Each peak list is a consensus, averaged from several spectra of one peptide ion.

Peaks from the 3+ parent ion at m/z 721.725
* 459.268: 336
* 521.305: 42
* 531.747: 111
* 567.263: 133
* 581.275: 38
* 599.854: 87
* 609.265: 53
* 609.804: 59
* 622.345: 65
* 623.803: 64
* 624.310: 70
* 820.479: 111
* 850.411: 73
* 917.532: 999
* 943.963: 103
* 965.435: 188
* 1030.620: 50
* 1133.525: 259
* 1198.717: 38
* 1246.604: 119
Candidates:
* LHGDWIQDPAIPVVTGFLGK (high)
Calculated mass: 2162.1524 Da; Residues the ladder does not order: L1-W5, I6-Q7, G16-K20
Peaks accounted for: {"y5": 521.305, "y6": 622.345, "y8": 820.479, "y9": 917.532, "y9++": 459.268, "y10": 1030.620, "y12": 1198.717, "y12++": 599.854, "b5": 609.265, "b7": 850.411, "b8": 965.435, "b9++": 531.747, "b10": 1133.525, "b10++": 567.263, "b11": 1246.604, "b11++": 623.803, "a5": 581.275, "b11++ 13C": 624.310}

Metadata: Derived from Zea mays. Ions fragmented via CID.